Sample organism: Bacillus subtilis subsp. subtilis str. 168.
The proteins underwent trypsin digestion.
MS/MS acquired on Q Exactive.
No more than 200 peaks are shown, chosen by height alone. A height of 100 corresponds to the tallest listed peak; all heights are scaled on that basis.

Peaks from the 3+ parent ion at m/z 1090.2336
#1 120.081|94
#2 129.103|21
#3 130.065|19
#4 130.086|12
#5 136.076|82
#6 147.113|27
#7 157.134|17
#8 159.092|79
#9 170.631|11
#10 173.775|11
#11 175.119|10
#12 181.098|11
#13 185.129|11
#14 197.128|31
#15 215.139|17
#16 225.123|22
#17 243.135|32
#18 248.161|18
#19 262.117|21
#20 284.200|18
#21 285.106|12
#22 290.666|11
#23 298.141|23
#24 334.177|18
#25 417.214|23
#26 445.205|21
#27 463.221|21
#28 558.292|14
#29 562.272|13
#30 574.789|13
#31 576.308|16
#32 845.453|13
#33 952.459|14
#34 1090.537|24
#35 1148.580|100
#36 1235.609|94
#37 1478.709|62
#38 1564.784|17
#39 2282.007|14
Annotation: 120.081 immonium F, 129.103 y1-H2O, 130.086 y1-NH3, 136.076 immonium Y, 147.113 y1, 157.134 internal AL-CO, 159.092 immonium W, 185.129 internal AL, 197.128 internal PV, 215.139 a2, 225.123 b2-H2O, 243.135 b2, 248.161 y2, 262.117 internal FN, 298.141 internal PEA, 334.177 internal LGY, 445.205 b4-H2O, 463.221 b4, 558.292 b5-H2O, 574.789 y10^2+, 576.308 b5, 952.459 y8, 1148.580 y10, 1235.609 y11, 1478.709 y13, 1564.784 b14
First choice: ELGYLPEALFNFIGLLGWSPVGEEELFTK
Reliability: 90%
Modified residues: none
Precursor mass error: +1.4 ppm